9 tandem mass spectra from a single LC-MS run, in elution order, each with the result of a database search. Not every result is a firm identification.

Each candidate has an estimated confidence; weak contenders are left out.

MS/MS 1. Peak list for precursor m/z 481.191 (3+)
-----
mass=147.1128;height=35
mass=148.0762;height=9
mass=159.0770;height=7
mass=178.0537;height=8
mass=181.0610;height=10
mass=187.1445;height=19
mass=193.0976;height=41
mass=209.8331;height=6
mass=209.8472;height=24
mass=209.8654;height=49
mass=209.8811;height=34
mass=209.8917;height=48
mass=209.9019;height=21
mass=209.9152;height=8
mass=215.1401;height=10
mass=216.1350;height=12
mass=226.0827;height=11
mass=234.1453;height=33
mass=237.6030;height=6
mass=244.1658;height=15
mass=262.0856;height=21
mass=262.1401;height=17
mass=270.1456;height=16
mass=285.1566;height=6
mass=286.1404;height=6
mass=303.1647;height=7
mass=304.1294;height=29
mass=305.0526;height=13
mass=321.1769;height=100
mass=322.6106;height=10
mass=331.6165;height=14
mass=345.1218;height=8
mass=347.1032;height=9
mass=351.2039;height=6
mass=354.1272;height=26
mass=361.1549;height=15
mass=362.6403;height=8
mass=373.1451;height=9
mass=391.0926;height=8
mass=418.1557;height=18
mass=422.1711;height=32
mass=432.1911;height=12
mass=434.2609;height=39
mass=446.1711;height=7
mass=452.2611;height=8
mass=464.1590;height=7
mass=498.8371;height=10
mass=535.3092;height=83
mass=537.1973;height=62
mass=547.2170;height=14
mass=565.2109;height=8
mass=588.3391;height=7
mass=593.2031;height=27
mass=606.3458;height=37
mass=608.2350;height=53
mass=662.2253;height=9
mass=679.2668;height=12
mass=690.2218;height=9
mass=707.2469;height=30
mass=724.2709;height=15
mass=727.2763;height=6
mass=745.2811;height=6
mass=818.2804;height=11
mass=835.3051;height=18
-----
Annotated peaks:
| m/z | ion |
|---|---|
| 147.1128 | y1 +K |
| 262.1401 | y2 +D |
| 422.1711 | y3 +C(cam) |
| 537.1973 | y4 +N(deam) |
| 608.2350 | y5 +A |
| 679.2668 | y6 +A |
| 262.0856 | b2 +TC(cam) |
| 361.1549 | b3 +V |
| 432.1911 | b4 +A |
| 547.2170 | b5 +D |
| 745.2811 | b7-H2O |
| 286.1404 | internal VAD |
| 347.1032 | internal AN(deam)C(cam) |
| 391.0926 | internal N(deam)C(cam)D |
| 446.1711 | internal C(cam)VAD |
Ranked matches: {"TC(cam)VADESAAN(deam)C(cam)DK": "secure"}

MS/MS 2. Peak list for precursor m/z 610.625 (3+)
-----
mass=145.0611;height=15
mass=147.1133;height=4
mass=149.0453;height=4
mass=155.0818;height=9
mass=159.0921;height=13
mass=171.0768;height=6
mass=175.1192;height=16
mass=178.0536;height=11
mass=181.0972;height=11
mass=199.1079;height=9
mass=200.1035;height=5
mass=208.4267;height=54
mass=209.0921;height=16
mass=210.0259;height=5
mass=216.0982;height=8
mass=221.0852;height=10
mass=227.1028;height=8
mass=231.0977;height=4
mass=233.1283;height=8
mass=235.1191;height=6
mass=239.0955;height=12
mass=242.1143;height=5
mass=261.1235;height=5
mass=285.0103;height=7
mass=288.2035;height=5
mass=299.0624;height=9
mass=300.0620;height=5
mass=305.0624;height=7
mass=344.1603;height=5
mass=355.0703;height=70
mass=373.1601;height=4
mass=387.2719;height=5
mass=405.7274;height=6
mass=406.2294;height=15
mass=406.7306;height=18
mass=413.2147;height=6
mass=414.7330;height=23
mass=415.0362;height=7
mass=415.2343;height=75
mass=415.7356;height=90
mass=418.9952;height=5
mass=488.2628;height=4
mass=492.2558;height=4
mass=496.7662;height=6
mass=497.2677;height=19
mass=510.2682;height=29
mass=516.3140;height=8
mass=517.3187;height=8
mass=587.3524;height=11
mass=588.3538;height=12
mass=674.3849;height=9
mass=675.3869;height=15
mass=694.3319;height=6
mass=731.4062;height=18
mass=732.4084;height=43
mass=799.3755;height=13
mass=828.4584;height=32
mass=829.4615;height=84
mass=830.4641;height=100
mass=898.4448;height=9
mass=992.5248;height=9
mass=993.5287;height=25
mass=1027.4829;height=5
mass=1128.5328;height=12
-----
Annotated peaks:
| m/z | ion |
|---|---|
| 147.1133 | y1 +K |
| 413.2147 | y3 +HE |
| 510.2682 | y4 +P |
| 799.3755 | y6 +SW(ox) |
| 898.4448 | y7 +V |
| 1027.4829 | y8 +E |
| 1128.5328 | y9 +T |
| 145.0611 | b2 +SG |
| 216.0982 | b3 +A |
| 344.1603 | b4 +Q |
| 492.2558 | y4-H2O |
| 694.3319 | y5-H2O |
| 159.0921 | immonium W |
Ranked matches: {"SGAQATWTEVSW(ox)PHEK": "uncertain"}

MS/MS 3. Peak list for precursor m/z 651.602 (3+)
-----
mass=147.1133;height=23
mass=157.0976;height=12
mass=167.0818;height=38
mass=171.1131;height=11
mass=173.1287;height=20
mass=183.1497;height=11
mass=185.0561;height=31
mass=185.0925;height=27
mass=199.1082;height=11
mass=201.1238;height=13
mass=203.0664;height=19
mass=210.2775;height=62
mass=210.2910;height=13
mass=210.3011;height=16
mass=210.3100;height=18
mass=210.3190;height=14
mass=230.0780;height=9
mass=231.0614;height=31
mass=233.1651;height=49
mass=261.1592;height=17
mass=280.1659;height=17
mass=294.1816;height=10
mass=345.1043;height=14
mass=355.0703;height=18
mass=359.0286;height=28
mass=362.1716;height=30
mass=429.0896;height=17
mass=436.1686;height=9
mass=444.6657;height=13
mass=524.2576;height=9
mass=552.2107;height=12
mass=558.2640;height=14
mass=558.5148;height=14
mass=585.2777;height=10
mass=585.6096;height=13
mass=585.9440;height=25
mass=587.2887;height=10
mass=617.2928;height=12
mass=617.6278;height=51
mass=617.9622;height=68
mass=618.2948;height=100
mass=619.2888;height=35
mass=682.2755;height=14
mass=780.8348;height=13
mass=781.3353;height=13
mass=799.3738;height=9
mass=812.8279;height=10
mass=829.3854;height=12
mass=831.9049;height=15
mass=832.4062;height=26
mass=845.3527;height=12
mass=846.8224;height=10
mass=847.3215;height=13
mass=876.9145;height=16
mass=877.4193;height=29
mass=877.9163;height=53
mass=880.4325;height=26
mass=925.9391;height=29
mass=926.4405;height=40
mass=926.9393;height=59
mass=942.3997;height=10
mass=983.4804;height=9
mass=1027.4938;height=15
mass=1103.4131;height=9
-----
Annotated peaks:
| m/z | ion |
|---|---|
| 147.1133 | y1 +K |
| 619.2888 | y5 |
| 1103.4131 | y9 |
| 552.2107 | y9 2+ |
| 846.8224 | y15 2+ |
| 261.1592 | b2 +FL |
| 233.1651 | a2 |
| 847.3215 | y15 2+ M+1 |
Ranked matches: {"FLC(cam)TGGVDPYADPNTC(cam)K and a calcium ion in place of two protons (+37.947 Da), position not fixed by the fragments": "outside chance"}

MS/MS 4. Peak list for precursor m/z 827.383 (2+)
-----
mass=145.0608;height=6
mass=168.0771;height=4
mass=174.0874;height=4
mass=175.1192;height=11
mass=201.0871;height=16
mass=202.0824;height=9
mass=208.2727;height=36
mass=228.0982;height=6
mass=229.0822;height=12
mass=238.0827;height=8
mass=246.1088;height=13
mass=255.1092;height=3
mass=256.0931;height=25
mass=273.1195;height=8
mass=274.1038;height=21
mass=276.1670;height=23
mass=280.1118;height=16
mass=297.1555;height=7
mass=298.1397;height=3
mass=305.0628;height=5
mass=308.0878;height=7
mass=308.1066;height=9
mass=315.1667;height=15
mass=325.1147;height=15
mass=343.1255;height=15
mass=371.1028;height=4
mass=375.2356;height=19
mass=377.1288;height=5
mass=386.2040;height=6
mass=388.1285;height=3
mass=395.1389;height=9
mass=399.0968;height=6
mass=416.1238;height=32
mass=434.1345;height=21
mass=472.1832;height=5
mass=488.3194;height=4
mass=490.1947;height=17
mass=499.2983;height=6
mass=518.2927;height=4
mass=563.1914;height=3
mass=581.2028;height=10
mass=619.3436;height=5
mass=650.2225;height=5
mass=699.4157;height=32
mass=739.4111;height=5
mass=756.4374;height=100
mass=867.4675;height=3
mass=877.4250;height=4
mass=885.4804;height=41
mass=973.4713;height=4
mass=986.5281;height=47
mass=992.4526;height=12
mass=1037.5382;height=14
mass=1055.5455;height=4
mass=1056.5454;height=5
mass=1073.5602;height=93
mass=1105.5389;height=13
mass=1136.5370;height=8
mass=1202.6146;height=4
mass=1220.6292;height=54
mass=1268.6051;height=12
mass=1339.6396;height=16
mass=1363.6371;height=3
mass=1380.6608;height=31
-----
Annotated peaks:
| m/z | ion |
|---|---|
| 175.1192 | y1 +R |
| 276.1670 | y2 +T |
| 375.2356 | y3 +V |
| 488.3194 | y4 +L |
| 699.4157 | y6 +PN |
| 756.4374 | y7 +G |
| 885.4804 | y8 +E |
| 986.5281 | y9 +T |
| 1073.5602 | y10 +S |
| 1220.6292 | y11 +F |
| 1380.6608 | y12 +C(cam) |
| 274.1038 | b2 +(cam)-DT |
| 434.1345 | b3 +C(cam) |
| 581.2028 | b4 +F |
| 739.4111 | y7-NH3 |
| 867.4675 | y8-H2O |
| 1055.5455 | y10-H2O |
| 1202.6146 | y11-H2O |
| 1363.6371 | y12-NH3 |
| 256.0931 | b2-H2O |
| 416.1238 | b3-H2O |
| 563.1914 | b4-H2O |
| 650.2225 | b5-H2O |
| 145.0608 | a1 |
| 246.1088 | a2 |
| 280.1118 | internal C(cam)F-CO |
| 308.1066 | internal C(cam)F |
| 377.1288 | internal C(cam)FS-H2O |
| 395.1389 | internal C(cam)FS |
| 1056.5454 | y10-H2O M+1 |
Ranked matches: {"(cam)-DTC(cam)FSTEGPNLVTR": "uncertain", "D(cam)TC(cam)FSTEGPNLVTR": "outside chance"}

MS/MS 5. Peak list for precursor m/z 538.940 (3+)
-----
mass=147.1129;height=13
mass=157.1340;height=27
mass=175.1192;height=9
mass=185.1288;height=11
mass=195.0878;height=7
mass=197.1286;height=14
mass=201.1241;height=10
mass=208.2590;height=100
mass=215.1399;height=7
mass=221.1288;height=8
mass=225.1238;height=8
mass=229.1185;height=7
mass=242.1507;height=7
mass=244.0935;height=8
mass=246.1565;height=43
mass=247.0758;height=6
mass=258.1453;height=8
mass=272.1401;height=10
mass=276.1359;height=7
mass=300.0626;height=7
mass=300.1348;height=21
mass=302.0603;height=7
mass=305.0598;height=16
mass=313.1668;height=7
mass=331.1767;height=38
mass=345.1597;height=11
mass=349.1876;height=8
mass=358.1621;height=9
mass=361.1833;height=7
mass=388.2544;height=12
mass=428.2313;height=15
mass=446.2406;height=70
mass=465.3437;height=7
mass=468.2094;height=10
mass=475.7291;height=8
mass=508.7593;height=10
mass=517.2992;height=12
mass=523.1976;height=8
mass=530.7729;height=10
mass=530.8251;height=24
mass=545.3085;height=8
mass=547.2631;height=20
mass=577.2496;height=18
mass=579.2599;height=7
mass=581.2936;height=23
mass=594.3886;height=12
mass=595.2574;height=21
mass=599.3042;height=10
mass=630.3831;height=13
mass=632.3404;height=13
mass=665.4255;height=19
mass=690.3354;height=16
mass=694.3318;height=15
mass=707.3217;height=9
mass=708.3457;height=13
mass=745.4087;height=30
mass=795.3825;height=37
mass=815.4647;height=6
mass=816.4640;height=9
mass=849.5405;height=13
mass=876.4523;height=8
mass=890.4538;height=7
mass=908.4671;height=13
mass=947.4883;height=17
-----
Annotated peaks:
| m/z | ion |
|---|---|
| 147.1129 | y1 +K |
| 349.1876 | y2 +W(ox) |
| 446.2406 | y3 +P |
| 545.3085 | y4 +V |
| 632.3404 | y5 +S |
| 185.1288 | b2 +AL |
| 345.1597 | b3 +C(cam) |
| 579.2599 | b5 +SF |
| 707.3217 | b6 +Q |
| 331.1767 | y2-H2O |
| 428.2313 | y3-H2O |
| 157.1340 | a2 |
Ranked matches: {"ALC(cam)SFQIYSVPW(ox)K": "favoured"}

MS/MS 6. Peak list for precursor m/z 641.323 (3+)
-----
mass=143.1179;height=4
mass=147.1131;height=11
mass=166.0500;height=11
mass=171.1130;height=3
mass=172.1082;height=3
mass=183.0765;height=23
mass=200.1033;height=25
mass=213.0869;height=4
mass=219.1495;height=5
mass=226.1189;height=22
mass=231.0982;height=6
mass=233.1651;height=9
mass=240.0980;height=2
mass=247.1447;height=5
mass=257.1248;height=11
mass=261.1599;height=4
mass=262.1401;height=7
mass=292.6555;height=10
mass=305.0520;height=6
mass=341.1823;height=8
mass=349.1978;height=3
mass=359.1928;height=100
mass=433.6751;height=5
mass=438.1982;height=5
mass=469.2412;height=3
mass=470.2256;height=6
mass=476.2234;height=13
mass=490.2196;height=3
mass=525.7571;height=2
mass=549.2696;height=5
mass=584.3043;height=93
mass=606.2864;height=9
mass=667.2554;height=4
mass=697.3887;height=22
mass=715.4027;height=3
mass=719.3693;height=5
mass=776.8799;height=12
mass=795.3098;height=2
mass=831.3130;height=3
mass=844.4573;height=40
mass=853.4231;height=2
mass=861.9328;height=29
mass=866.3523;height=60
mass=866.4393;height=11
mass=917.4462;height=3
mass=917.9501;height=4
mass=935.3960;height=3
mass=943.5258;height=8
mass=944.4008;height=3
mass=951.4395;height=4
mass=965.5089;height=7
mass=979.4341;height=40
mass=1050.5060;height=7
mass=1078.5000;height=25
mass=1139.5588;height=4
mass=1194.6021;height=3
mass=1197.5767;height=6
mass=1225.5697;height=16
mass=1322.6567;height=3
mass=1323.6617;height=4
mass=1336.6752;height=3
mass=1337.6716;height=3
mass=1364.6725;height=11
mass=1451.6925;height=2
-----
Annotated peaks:
| m/z | ion |
|---|---|
| 147.1131 | y1 +K |
| 262.1401 | y2 +D |
| 359.1928 | y3 +P |
| 584.3043 | y5 +PQ |
| 292.6555 | y5 2+ |
| 697.3887 | y6 +L |
| 349.1978 | y6 2+ |
| 844.4573 | y7 +F |
| 943.5258 | y8 +V |
| 1322.6567 | y11 +ED(na)I |
| 1451.6925 | y12 +E |
| 776.8799 | y13 2+ +T |
| 861.9328 | y15 2+ +GL |
| 200.1033 | b2 +AQ |
| 257.1248 | b3 +G |
| 866.3523 | b8 |
| 979.4341 | b9 +I |
| 1078.5000 | b10 +V |
| 1225.5697 | b11 +F |
| 341.1823 | y3-H2O |
| 469.2412 | y4-H2O |
| 470.2256 | y4-NH3 |
| 853.4231 | y15-NH3 2+ |
| 917.4462 | y16-NH3 2+ |
| 183.0765 | b2-NH3 |
| 240.0980 | b3-NH3 |
| 172.1082 | a2 |
| 951.4395 | a9 |
| 1050.5060 | a10 |
| 1197.5767 | a11 |
| 143.1179 | internal GL-CO |
| 171.1130 | internal GL |
| 213.0869 | internal PD |
| 219.1495 | internal VF-CO |
| 226.1189 | internal PQ |
| 231.0982 | internal TE |
| 233.1651 | internal FL-CO |
| 247.1447 | internal VF |
| 261.1599 | internal FL |
| 438.1982 | internal PQPD |
| 917.9501 | y16-NH3 2+ M+1 |
| 1323.6617 | y11 M+1 |
Ranked matches: {"AQGLTEEDIVFLPQPDK + a sodium ion in place of a proton (+21.982 Da) (site open)": "probable"}

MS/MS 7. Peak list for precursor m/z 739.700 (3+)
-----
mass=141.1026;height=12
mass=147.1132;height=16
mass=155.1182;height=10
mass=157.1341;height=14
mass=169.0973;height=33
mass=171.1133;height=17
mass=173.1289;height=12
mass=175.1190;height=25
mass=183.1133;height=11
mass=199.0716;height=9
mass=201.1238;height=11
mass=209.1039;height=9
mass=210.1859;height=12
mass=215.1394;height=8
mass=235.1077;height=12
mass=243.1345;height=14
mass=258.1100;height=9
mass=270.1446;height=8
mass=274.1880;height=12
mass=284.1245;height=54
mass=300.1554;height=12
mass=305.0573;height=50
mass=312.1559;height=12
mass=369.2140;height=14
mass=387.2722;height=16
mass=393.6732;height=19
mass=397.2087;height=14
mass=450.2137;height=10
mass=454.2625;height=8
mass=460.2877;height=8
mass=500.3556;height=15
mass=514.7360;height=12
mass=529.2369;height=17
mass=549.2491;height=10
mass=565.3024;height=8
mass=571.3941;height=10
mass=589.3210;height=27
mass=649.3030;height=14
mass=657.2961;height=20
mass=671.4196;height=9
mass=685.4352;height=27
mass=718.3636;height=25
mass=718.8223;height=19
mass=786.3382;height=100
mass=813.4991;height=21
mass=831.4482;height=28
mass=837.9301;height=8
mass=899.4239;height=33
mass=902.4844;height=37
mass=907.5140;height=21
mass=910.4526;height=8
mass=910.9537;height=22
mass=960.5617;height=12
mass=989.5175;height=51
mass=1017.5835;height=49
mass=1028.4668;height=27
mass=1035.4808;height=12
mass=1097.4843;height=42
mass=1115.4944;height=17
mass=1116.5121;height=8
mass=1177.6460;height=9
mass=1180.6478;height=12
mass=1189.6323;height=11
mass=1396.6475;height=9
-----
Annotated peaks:
| m/z | ion |
|---|---|
| 147.1132 | y1 +K |
| 589.3210 | y5 |
| 718.3636 | y6 +E |
| 831.4482 | y7 +I |
| 902.4844 | y8 +A |
| 989.5175 | y9 +S |
| 1189.6323 | y11 +SL |
| 529.2369 | b4 |
| 657.2961 | b5 +Q |
| 786.3382 | b6 +E |
| 393.6732 | b6 2+ |
| 899.4239 | b7 +L |
| 450.2137 | b7 2+ |
| 1028.4668 | b8 +E |
| 514.7360 | b8 2+ |
| 1115.4944 | b9 +S |
| 1097.4843 | b9-H2O |
| 549.2491 | b9-H2O 2+ |
| 649.3030 | b11-H2O 2+ |
| 173.1289 | internal SL-CO |
| 183.1133 | internal SL-H2O |
| 201.1238 | internal SL |
| 215.1394 | internal EL-CO |
| 243.1345 | internal EL |
| 258.1100 | internal QE |
Ranked matches: {"(cam)-RAEDQELESLSAIEAELEK": "uncertain", "RAE(cam)DQELESLSAIEAELEK": "outside chance", "RAED(cam)QELESLSAIEAELEK": "outside chance"}

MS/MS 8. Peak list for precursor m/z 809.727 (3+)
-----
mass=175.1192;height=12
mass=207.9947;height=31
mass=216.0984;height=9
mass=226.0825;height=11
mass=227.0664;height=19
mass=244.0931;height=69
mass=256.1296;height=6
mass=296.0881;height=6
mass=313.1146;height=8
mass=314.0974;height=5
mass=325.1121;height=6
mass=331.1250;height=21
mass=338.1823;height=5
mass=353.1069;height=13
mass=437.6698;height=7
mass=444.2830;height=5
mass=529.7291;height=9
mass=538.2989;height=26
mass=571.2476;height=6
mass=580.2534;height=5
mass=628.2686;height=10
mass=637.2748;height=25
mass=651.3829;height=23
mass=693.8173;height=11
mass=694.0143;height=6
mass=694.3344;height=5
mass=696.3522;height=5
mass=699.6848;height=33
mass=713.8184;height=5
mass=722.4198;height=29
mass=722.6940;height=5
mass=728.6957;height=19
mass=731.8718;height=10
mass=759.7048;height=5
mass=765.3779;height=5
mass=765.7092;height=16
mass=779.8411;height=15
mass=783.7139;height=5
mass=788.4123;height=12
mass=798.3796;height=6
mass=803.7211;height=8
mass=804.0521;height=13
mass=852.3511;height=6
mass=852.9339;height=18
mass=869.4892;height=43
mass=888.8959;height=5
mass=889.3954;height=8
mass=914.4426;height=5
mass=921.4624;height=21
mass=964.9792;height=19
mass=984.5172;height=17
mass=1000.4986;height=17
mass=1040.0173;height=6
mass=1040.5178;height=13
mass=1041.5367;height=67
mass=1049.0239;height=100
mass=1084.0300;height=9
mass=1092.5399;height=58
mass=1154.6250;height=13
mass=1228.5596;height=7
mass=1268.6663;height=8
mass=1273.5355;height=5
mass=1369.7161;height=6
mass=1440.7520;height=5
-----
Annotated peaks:
| m/z | ion |
|---|---|
| 175.1192 | y1 +R |
| 338.1823 | y2 +Y |
| 538.2989 | y4 +SL |
| 651.3829 | y5 +I |
| 722.4198 | y6 +A |
| 869.4892 | y7 +F |
| 984.5172 | y8 +D |
| 1041.5367 | y9 +G |
| 1154.6250 | y10 +L |
| 1268.6663 | y11 +N |
| 1369.7161 | y12 +T |
| 1440.7520 | y13 +A |
| 852.9339 | y15 2+ +E(na)I |
| 921.4624 | y16 2+ +H |
| 964.9792 | y17 2+ +S |
| 1000.4986 | y18 2+ +A |
| 1049.0239 | y19 2+ +P |
| 699.6848 | y19 3+ |
| 1092.5399 | y20 2+ +S |
| 728.6957 | y20 3+ |
| 244.0931 | b2 +DQ |
| 331.1250 | b3 +S |
| 437.6698 | b8 2+ |
| 529.7291 | b10 2+ +IA |
| 580.2534 | b11 2+ +T |
| 1273.5355 | b12 +N |
| 637.2748 | b12 2+ |
| 693.8173 | b13 2+ +L |
| 779.8411 | b15 2+ +GD |
| 888.8959 | b17 2+ +FA |
| 1040.0173 | y19-H2O 2+ |
| 1040.5178 | y19-NH3 2+ |
| 1084.0300 | y20-NH3 2+ |
| 226.0825 | b2-H2O |
| 227.0664 | b2-NH3 |
| 313.1146 | b3-H2O |
| 314.0974 | b3-NH3 |
| 571.2476 | b11-H2O 2+ |
| 628.2686 | b12-H2O 2+ |
| 713.8184 | b14-NH3 2+ |
| 216.0984 | a2 |
| 803.7211 | p-H2O 3+ |
| 804.0521 | p-NH3 3+ |
| 256.1296 | internal SPA |
| 889.3954 | b17 2+ M+1 |
Ranked matches: {"DQSPASHEIATNLGDFAISLYR and a sodium ion in place of a proton (+21.982 Da), position not fixed by the fragments": "probable"}

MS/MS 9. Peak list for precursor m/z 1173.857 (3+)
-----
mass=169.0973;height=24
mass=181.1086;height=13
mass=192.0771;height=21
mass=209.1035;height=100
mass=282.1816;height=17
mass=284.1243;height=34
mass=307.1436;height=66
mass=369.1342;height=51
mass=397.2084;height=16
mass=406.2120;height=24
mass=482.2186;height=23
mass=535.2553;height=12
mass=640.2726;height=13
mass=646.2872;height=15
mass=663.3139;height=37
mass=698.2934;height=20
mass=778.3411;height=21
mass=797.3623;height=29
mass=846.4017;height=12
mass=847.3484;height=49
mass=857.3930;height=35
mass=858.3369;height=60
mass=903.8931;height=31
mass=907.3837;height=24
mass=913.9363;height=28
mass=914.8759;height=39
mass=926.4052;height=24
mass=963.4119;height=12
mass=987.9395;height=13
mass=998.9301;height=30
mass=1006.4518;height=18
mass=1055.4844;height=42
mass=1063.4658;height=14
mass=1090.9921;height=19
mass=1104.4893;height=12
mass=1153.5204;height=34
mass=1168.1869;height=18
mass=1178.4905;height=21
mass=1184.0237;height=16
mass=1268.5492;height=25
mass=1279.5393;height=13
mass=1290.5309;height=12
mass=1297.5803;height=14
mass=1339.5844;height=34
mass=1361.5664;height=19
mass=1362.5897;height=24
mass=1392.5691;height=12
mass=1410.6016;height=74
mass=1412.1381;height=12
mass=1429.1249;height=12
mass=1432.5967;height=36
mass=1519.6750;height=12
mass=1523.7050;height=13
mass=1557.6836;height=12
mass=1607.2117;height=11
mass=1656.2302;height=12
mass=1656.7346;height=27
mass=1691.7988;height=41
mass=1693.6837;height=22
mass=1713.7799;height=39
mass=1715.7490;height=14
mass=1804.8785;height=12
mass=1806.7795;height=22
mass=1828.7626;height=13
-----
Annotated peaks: no assignments
Ranked matches: no reliable match

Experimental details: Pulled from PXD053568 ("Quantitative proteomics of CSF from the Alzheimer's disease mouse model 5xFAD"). Derived from Mus musculus. Recorded for this sample: material: cerebrospinal fluid. Digestion of the proteins employed trypsin. The spectra come from Q Exactive HF, and fragmentation was by HCD.